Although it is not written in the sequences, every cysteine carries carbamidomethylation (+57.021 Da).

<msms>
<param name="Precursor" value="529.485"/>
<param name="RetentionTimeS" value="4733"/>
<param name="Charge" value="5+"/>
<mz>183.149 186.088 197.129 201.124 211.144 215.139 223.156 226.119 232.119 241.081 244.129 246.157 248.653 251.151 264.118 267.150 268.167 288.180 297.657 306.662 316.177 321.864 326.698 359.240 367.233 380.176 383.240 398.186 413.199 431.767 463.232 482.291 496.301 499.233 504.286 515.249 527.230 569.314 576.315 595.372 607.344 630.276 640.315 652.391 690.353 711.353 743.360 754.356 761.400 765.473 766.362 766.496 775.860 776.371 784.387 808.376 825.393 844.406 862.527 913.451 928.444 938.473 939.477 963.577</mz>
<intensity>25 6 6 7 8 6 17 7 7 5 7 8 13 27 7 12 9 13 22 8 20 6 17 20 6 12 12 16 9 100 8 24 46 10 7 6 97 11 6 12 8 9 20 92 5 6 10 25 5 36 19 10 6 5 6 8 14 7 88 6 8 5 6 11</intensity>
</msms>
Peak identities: y2 +AR (246.16), y3 +L (359.24), y4 +H (496.30), y4++ (248.65), y5 +V (595.37), y6 +G (652.39), y6++ (326.70), y7 +L (765.47), y7++ (383.24), y8 +P (862.53), y8++ (431.77), y8+++ (288.18), y9 +T (963.58), y9++ (482.29), y9+++ (321.86), y15+++ (569.31), b2 +HL (251.15), b3 +M[Oxidation] (398.19), b4 +E (527.23), b4++ (264.12), b5 +L (640.32), b6 +N (754.36), b7 +A (825.39), b7++ (413.20), b8 +L (938.47), b3-H2O (380.18), b4-CH4SO (463.23), b5-CH4SO (576.32), b6-CH4SO (690.35), b7-CH4SO (761.40), b13-NH3++ (775.86), a2 (223.16), a4 (499.23), internal-PL-CO (183.15), internal-NA (186.09), internal-LT-H2O (197.13), internal-PL (211.14), internal-LT (215.14), internal-DK (244.13), internal-PLG (268.17), internal-PLGV (367.23), internal-KQEE (515.25), b8 13C (939.48)
Rank 1: HLM[Oxidation]ELNALDKQEELTPLGVHLAR
Conf.: secure
Formula: C115H191N33O36S
Monoisotopic mass: 2642.3850 Da
Matched intensity: 81%
Bond coverage: 15 of 22
Neutral mass: 2642.389 Da

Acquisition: The analysed material came from Homo sapiens. Sample details: treatment: SP1 motif DNA; method: label-free. Digestion protease: trypsin. Fragment ions were generated by HCD.